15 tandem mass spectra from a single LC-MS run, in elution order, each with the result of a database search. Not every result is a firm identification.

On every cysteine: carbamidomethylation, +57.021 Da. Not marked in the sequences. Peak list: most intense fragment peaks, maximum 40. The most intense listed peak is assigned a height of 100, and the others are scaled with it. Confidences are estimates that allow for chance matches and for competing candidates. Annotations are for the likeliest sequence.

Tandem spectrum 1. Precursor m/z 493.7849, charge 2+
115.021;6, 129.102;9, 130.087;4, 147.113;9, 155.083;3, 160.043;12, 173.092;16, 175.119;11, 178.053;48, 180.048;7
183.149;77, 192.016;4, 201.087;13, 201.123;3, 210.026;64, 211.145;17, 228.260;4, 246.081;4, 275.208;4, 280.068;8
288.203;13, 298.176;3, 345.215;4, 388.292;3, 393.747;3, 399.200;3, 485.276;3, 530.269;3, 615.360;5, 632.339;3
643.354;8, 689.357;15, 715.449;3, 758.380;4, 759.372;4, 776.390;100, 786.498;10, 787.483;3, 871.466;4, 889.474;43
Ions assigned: 147.113 = y1 +K | 275.208 = y2 +K | 388.292 = y3 +L | 715.449 = y6 +NNV | 393.747 = y7 2+ +A | 201.087 = b2 +AE | 129.102 = y1-H2O | 130.087 = y1-NH3 | 173.092 = a2 | 485.276 = precursor-NH3 2+
Proposed sequence: AEANNVLKK
Conf.: good
Modifications: none
Chemical formula: C42H75N13O14
Calculated mass: 985.5556 Da
Mass error: -0.4 ppm
Intensity explained: 12%
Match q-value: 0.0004

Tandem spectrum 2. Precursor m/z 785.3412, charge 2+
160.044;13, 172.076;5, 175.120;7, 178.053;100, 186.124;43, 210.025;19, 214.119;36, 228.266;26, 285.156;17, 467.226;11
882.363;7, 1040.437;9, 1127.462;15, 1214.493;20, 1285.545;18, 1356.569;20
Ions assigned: 175.120 = y1 +R | 467.226 = y3 +YE | 882.363 = y7 | 1040.437 = y9 +GT | 1127.462 = y10 +S | 1214.493 = y11 +S | 1356.569 = y13 +AA | 214.119 = b2 +NV | 285.156 = b3 +A | 186.124 = a2
Proposed sequence: NVAASSGTGNEDYER
Conf.: firm
Modifications: none
Chemical formula: C62H96N20O28
Calculated mass: 1568.6703 Da
Mass error: -1.6 ppm
Intensity explained: 51%
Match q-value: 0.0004

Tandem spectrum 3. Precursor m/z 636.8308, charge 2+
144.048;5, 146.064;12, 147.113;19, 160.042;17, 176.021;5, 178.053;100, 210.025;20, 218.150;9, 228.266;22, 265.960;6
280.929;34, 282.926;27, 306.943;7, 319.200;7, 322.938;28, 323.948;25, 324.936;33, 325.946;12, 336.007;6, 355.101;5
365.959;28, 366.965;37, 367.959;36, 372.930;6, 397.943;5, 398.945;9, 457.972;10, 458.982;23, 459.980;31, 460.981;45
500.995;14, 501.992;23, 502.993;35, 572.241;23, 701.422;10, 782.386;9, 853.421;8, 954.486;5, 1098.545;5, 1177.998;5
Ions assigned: 147.113 = y1 +K | 218.150 = y2 +A | 319.200 = y3 +T | 701.422 = y7 | 572.241 = b5 | 782.386 = b7 +PL | 853.421 = b8 +A
Proposed sequence: GNREDPLATTAK
Conf.: good
Modifications: none
Chemical formula: C52H89N17O20
Calculated mass: 1271.6470 Da
Mass error: +0.1 ppm
Intensity explained: 11%
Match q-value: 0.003

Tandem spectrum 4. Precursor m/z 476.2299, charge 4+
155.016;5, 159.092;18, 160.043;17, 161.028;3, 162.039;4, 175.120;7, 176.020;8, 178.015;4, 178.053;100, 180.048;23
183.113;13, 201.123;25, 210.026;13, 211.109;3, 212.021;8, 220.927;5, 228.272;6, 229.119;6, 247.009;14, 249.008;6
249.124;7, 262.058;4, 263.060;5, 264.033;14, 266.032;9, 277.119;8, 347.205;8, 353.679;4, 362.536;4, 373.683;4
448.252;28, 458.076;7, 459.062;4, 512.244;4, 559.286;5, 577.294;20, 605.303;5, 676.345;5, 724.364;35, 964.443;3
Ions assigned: 605.303 = y5 | 676.345 = y6 +A | 964.443 = y9 +SNS | 373.683 = y7-NH3 2+ | 159.092 = imm W
Proposed sequence: SGTHLQAGWSNSAYHASK
Conf.: tentative
Another precursor seems to contribute: EVFETATR [z=2] - 175.120 = y1 | 229.119 = b2 | 347.205 = y3 | 448.252 = y4 | 577.294 = y5 | 724.364 = y6

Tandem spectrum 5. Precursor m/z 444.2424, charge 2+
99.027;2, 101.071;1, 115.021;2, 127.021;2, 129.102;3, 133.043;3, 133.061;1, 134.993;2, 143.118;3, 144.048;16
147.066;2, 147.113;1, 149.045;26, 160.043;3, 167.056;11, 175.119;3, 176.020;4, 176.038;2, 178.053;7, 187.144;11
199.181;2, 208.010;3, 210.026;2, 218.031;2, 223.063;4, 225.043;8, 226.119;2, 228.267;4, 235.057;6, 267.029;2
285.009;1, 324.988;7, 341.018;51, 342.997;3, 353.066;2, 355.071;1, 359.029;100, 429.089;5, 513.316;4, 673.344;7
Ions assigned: 175.119 = y1 +R | 513.316 = y4 +PQL | 673.344 = y5 +C | 187.144 = a2 | 101.071 = imm Q | 133.043 = imm C(cam)
Proposed sequence: TICPQLR
Conf.: good
Modifications: only the fixed ones
Chemical formula: C37H66N12O11S
Calculated mass: 886.4695 Da
Mass error: +0.9 ppm
Intensity explained: 9%
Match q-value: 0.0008

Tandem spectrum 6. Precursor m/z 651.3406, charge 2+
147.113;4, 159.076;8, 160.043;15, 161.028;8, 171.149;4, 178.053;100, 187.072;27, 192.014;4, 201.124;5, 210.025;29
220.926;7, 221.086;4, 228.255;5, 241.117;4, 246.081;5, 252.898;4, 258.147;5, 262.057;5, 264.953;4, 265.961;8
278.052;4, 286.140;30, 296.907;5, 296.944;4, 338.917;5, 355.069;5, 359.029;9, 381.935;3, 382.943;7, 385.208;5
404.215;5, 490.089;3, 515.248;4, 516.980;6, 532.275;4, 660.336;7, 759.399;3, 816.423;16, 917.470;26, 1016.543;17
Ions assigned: 147.113 = y1 +K | 404.215 = y4 +AAD | 532.275 = y5 +Q | 660.336 = y6 +Q | 759.399 = y7 +V | 816.423 = y8 +G | 917.470 = y9 +T | 1016.543 = y10 +V | 187.072 = b2 +DA | 286.140 = b3 +V | 385.208 = b4 +V | 515.248 = y5-NH3 | 159.076 = a2 | 258.147 = a3
Proposed sequence: DAVVTGVQQAADK
Conf.: firm
Modifications: none
Chemical formula: C54H92N16O21
Calculated mass: 1300.6623 Da
Mass error: +3.3 ppm
Intensity explained: 38%
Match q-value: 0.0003

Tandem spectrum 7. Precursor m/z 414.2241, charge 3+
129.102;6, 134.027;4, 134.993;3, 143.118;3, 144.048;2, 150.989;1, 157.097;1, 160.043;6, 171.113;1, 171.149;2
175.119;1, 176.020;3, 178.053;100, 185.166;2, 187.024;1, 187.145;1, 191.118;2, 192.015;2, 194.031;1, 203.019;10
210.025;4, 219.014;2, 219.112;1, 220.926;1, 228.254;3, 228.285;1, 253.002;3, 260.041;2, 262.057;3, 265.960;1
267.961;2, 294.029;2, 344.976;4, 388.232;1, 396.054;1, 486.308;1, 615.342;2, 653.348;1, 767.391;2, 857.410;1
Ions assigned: 175.119 = y1 +R | 653.348 = y6 | 767.391 = y7 +N | 157.097 = b2 +GV | 129.102 = a2
Proposed sequence: GVAFVNGHNLGR
Conf.: good
Modifications: none
Chemical formula: C54H85N19O15
Calculated mass: 1239.6473 Da
Mass error: +2.6 ppm
Intensity explained: 7%
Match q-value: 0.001

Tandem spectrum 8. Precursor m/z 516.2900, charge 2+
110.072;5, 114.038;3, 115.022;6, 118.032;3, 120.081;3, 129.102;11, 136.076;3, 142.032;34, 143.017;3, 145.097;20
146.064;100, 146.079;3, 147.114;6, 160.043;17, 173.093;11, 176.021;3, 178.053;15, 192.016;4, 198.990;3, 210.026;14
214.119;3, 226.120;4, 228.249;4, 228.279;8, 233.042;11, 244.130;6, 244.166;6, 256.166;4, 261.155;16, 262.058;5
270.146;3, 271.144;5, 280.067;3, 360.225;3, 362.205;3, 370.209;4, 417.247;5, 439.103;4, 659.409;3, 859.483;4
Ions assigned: 147.114 = y1 +K | 261.155 = y2 +N | 362.205 = y3 +T | 659.409 = y6 +ALL | 859.483 = y8 +AE | 173.093 = b2 +TA | 244.130 = b3 +A | 129.102 = y1-H2O | 226.120 = b3-H2O | 145.097 = a2
Proposed sequence: TAAEALLTNK
Conf.: firm
Modifications: none
Chemical formula: C44H78N12O16
Calculated mass: 1030.5659 Da
Mass error: -0.4 ppm
Intensity explained: 23%
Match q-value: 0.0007
Protein: Receptor expression-enhancing protein (LOC112452832, A0A6J1PIC6)

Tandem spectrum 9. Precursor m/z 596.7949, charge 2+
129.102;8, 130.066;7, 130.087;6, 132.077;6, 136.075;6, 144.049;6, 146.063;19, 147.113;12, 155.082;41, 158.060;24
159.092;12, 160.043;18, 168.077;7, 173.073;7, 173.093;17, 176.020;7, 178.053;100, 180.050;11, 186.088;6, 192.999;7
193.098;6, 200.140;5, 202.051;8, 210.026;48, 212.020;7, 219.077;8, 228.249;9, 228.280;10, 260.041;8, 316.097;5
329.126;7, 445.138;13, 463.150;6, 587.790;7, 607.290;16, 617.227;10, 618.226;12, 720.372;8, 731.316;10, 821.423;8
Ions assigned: 147.113 = y1 +K | 607.290 = y5 | 720.372 = y6 +I | 821.423 = y7 +T | 186.088 = b2 +QG | 129.102 = y1-H2O | 130.087 = y1-NH3 | 168.077 = b2-H2O | 587.790 = precursor-H2O 2+ | 159.092 = imm W
Proposed sequence: QGWTICNSVK
Conf.: firm
Modifications: only the fixed ones
Chemical formula: C51H81N15O16S
Calculated mass: 1191.5706 Da
Mass error: +3.9 ppm
Intensity explained: 17%
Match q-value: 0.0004

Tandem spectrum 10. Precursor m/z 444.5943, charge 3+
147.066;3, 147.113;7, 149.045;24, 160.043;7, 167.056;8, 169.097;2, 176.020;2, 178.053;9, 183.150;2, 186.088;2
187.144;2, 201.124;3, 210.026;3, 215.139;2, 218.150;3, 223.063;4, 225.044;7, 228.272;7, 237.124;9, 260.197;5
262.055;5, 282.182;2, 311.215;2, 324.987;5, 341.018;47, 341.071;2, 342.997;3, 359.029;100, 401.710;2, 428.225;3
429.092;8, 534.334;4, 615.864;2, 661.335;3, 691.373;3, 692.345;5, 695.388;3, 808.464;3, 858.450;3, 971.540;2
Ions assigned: 147.113 = y1 +K | 260.197 = y2 +I | 187.144 = y3 2+ +I | 534.334 = y10 2+ | 615.864 = y11 2+ +Y | 237.124 = a2
Proposed sequence: TYGRVDVPAIIK
Conf.: good
Modifications: none
Chemical formula: C61H102N16O17
Calculated mass: 1330.7609 Da
Mass error: +0.1 ppm
Intensity explained: 9%
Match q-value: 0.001

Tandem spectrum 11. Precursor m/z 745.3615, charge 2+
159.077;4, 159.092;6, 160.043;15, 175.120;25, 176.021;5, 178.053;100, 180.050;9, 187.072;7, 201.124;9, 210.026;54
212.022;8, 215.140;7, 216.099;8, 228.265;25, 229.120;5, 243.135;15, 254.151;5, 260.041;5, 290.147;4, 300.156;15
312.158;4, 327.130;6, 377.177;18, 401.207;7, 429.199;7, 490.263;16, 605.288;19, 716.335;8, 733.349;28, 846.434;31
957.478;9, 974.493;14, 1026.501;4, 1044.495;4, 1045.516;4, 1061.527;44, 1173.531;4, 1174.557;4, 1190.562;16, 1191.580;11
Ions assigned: 175.120 = y1 +R | 290.147 = y2 +D | 377.177 = y3 +S | 490.263 = y4 +I | 605.288 = y5 +D | 733.349 = y6 +Q | 846.434 = y7 +L | 974.493 = y8 +Q | 1061.527 = y9 +S | 1190.562 = y10 +E | 187.072 = b2 +AD | 300.156 = b3 +L | 429.199 = b4 +E | 1044.495 = y9-NH3 | 1173.531 = y10-NH3 | 159.077 = a2 | 401.207 = a4 | 201.124 = int(IS) | 215.140 = int(LE-CO) | 216.099 = int(SQ) | 229.120 = int(DL) | 243.135 = int(LE)
Proposed sequence: ADLESQLQDISDR
Conf.: firm
Modifications: none
Chemical formula: C60H100N18O26
Calculated mass: 1488.7056 Da
Mass error: +1.9 ppm
Intensity explained: 52%
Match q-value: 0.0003

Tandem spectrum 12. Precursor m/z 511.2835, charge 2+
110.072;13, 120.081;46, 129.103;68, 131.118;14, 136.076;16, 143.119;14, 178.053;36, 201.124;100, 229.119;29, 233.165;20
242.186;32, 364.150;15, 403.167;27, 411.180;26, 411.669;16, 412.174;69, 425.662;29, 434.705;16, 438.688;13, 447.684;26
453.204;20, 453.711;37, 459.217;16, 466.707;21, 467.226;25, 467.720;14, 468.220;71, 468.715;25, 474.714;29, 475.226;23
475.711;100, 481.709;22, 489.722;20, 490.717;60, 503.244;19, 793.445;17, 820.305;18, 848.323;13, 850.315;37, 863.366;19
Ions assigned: 793.445 = y7 | 229.119 = b2 +DL | 129.103 = y1-H2O | 201.124 = a2 | 136.076 = imm Y
Proposed sequence: DLAYEVLAK
Conf.: tentative

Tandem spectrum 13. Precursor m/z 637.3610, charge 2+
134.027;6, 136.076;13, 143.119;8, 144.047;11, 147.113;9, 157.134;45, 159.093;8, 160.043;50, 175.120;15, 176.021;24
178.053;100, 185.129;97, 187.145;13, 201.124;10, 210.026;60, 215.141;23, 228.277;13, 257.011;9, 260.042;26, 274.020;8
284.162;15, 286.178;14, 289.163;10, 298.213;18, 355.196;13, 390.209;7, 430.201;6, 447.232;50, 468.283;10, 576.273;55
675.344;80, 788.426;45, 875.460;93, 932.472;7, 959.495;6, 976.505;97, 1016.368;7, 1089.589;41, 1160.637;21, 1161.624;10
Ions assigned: 175.120 = y1 +R | 289.163 = y3 +GG | 390.209 = y4 +T | 447.232 = y5 +G | 576.273 = y6 +E | 675.344 = y7 +V | 788.426 = y8 +L | 875.460 = y9 +S | 976.505 = y10 +T | 1089.589 = y11 +L | 1160.637 = y12 +A | 185.129 = b2 +IA | 298.213 = b3 +L | 430.201 = y5-NH3 | 468.283 = b5-H2O | 157.134 = a2 | 187.145 = int(LT-CO) | 201.124 = int(SL) | 215.141 = int(LT) | 286.178 = int(ALT)
Proposed sequence: IALTSLVEGTGGR
Conf.: firm
Modifications: none
Chemical formula: C54H96N16O19
Calculated mass: 1272.7038 Da
Mass error: +2.9 ppm
Intensity explained: 65%
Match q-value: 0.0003
Protein: Serpin B3 (DBV15_00165, A0A4V3SA21)

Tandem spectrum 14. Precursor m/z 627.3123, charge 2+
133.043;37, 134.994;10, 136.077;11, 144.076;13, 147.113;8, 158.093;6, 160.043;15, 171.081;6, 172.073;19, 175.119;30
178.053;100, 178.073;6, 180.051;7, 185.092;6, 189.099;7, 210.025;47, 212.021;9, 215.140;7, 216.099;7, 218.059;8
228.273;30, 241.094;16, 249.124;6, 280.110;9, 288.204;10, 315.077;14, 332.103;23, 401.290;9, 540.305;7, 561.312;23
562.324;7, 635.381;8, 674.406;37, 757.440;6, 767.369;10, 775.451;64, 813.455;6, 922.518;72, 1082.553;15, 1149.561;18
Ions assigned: 175.119 = y1 +R | 288.204 = y2 +L | 401.290 = y3 +I | 561.312 = y4 +C | 674.406 = y5 +L | 775.451 = y6 +T | 922.518 = y7 +F | 1082.553 = y8 +C | 172.073 = b2 +NG | 332.103 = b3 +C | 158.093 = y1-NH3 | 757.440 = y6-H2O | 315.077 = b3-NH3 | 144.076 = a2 | 215.140 = int(TL) | 218.059 = int(GC) | 249.124 = int(FT) | 133.043 = imm C(cam)
Proposed sequence: NGCFTLCILR
Conf.: firm
Modifications: only the fixed ones
Chemical formula: C53H88N16O15S2
Calculated mass: 1252.6056 Da
Mass error: +3.5 ppm
Intensity explained: 53%
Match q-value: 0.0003

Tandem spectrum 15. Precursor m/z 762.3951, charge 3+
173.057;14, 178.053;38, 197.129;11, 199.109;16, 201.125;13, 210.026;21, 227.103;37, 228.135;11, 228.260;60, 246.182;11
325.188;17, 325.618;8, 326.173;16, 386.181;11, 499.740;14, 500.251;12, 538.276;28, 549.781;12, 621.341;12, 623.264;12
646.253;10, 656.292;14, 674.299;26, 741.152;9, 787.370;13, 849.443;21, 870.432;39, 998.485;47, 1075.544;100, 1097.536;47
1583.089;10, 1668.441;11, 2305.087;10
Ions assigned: 621.341 = y6 | 849.443 = y8 +VE | 1075.544 = y10 +PE | 538.276 = y10 2+ | 674.299 = b6 | 386.181 = b7 2+ +P | 870.432 = b8 +V | 998.485 = b9 +Q | 499.740 = b9 2+ | 1097.536 = b10 +V | 201.125 = y2-NH3 | 227.103 = b2-NH3 | 656.292 = b6-H2O | 197.129 = int(PV) | 228.135 = int(VQ) | 325.188 = int(PVQ) | 326.173 = int(PEV)
Proposed sequence: KDDVESPVQVLPEVENAFAAK
Conf.: good
Modifications: none
Chemical formula: C101H161N25O35
Calculated mass: 2284.1587 Da
Mass error: +2.1 ppm
Intensity explained: 64%
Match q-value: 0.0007

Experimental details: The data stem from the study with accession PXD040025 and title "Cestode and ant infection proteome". Sampled organism(s): Temnothorax nylanderi. The protease used was trypsin. The mass spectrometer used was Q Exactive HF, with HCD as the fragmentation method.